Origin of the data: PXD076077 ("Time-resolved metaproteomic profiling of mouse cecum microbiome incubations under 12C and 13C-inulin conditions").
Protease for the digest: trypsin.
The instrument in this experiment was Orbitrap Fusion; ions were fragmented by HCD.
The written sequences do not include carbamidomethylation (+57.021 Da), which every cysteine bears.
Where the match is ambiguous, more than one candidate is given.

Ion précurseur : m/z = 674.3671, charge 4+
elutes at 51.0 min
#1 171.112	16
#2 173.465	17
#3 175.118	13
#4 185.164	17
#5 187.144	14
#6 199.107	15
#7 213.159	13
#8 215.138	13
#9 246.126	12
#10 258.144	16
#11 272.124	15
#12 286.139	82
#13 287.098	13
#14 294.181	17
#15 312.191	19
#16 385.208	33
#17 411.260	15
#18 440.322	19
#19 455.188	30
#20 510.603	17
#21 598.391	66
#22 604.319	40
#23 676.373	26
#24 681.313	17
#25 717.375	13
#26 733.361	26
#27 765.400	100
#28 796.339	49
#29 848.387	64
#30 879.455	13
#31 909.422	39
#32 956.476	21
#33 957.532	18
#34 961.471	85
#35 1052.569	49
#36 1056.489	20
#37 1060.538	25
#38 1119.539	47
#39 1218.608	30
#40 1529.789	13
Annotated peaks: no assignments
Proposed peptide: no confident match
Precursor neutral mass: 2693.439 Da